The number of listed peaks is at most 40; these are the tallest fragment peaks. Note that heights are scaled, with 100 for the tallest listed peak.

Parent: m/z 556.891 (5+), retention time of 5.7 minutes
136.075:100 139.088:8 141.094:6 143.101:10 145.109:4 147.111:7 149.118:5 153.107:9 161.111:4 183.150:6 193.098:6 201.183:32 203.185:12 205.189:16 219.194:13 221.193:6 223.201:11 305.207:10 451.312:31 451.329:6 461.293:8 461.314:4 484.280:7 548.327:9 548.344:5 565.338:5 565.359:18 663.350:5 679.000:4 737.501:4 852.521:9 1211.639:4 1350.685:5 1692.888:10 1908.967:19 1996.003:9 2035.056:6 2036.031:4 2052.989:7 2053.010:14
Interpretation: [iTRAQ8plex]-K[iTRAQ8plex]DDEDRPIDTDSGYNK[iTRAQ8plex] (confidence 0.50) / [iTRAQ8plex]-K[iTRAQ8plex]DDEDRPLDTDSGYNK[iTRAQ8plex] (confidence 0.50)
Observed mass: 2779.419 Da
Peaks accounted for, taking the likeliest candidate: 451.312 = y1 | 565.359 = y2 | 737.501 = b1 | 852.521 = b2 | 484.280 = b3++ | 1211.639 = b5 | 1692.888 = b9 | 1908.967 = b11 | 1996.003 = b12 | 2053.010 = b13 | 548.327 = y2-NH3 | 1350.685 = b6-NH3 | 2035.056 = b13-H2O | 2036.031 = b13-NH3 | 136.075 = immonium Y | 305.207 = cleaved tag

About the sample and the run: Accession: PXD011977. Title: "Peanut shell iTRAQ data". The sample derives from Arachis hypogaea. Conditions of this sample: run type: fraction series; material: shell; extract: high-pH reversed-phase peptide fraction; itraq channels: mixed treatment conditions. Digestion protease: trypsin. The mass spectrometer was TripleTOF 5600.